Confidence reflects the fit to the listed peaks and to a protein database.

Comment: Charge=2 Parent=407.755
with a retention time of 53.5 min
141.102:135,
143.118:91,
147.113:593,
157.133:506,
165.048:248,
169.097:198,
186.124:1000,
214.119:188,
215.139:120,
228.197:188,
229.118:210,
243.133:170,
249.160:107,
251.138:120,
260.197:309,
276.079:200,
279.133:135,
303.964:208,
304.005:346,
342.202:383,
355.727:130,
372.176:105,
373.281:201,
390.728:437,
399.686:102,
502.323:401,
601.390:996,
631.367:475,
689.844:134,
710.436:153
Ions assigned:
147.113 y1
186.124 a2
214.119 b2
215.139 internal EL-CO
229.118 internal VE
243.133 internal EL
260.197 y2
342.202 internal VEL
373.281 y3
502.323 y4
601.390 y5
Candidate: NVVELIK (0.98)
Modified residues: none; Molecular formula: C37H67N9O11; Monoisotopic mass: 813.4960 Da; Backbone bonds with an ion: 5 of 6; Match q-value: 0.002; Protein: Integrin beta-2 (ITGB2, P32592); Organism: Bos taurus; Observed mass: 813.495 Da; Residues the ladder does not order: N1-V2

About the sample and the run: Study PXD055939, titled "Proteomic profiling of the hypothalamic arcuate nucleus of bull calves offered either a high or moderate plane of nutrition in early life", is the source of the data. Source organism: Bos taurus. Recorded for this sample: material: hypothalamic arcuate nucleus. Digestion of the proteins employed trypsin. Instrument and fragmentation method: Q Exactive HF, HCD.